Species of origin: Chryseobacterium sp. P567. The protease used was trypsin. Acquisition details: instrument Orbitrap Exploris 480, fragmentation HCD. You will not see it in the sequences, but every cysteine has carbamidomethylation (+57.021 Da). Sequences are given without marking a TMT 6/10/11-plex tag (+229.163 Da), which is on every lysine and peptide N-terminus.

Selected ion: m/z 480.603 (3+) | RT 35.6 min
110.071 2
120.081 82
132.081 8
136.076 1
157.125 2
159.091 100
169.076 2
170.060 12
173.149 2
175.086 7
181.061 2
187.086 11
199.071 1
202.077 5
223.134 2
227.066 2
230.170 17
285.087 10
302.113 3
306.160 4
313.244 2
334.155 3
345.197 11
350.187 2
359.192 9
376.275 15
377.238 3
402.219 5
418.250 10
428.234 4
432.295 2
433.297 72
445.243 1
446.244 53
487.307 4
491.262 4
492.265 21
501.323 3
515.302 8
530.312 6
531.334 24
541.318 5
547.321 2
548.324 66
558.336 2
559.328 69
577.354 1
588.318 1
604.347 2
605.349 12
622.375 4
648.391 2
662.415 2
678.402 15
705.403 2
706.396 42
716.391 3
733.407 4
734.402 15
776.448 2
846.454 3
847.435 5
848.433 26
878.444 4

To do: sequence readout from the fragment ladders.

Precursor m/z = 480.603, charge = 3+, neutral mass = 1438.787 Da.

y ladder (C-terminus first), start = water + proton (19.018):
y1 376.275: +357.257 = K(+229.16)
y2 433.297: +57.022 = G
y3 548.324: +115.027 = D
y4 734.402: +186.078 = W
End of the y ladder to MH+: 705.39 = an open gap

b series read N-terminus first; origin at a proton (1.007):
b1 345.197: +344.190 = D with the terminal +229.16
b2 446.244: +101.047 = T
b3 559.328: +113.084 = L/I
b4 706.396: +147.068 = F

For the matched peptide, DTIFWDGK, the calculated mass is 1438.786 Da. The mass differences alone cannot distinguish L from I.

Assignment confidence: very high, 99%
Peak annotations:
120.081  imm F
159.091  imm W
230.170  whole tag
302.113  int. WD
306.160  int. FW-CO
334.155  int. FW
345.197  b(1)
359.192  y(4)-NH3++
376.275  y(1)
418.250  a(2)
428.234  b(2)-H2O
433.297  y(2)
446.244  b(2)
530.312  y(3)-H2O
531.334  a(3)
541.318  b(3)-H2O
548.324  y(3)
559.328  b(3)
678.402  a(4)
706.396  b(4)
716.391  y(4)-H2O
734.402  y(4)